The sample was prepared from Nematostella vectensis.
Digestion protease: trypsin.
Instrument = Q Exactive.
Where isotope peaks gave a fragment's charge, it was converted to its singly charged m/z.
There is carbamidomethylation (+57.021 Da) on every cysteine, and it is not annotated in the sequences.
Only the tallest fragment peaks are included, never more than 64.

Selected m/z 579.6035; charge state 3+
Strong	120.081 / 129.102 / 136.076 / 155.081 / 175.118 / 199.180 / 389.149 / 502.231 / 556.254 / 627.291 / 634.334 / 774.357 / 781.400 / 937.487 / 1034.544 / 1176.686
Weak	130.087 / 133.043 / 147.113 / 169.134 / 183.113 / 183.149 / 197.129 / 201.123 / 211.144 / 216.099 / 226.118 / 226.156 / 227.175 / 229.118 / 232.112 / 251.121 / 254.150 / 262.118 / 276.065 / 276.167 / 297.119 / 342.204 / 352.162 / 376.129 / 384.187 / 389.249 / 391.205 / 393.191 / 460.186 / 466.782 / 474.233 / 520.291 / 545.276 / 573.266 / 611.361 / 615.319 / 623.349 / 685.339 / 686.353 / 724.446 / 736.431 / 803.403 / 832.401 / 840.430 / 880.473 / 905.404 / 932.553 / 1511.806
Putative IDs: {"SQCVPLFMFAYSMR": "very high"}
Mods: only the fixed ones | Elemental formula: C78H117N19O20S3 | Monoisotopic mass: 1735.7884 Da | Mass error: +0.1 ppm | Explained intensity: 33% | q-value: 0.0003 | Source protein: Probable methylthioribulose-1-phosphate dehydratase (v1g197093, A7RH72)
Assignments: 120.081 imm. F; 774.357 y6; 627.291 y5; 556.254 y4; 136.076 imm. Y; 175.118 y1; 905.404 y7; 685.339 b6; 832.401 b7; 393.191 y3; 376.129 b3; 216.099 b2; 133.043 imm. C(cam)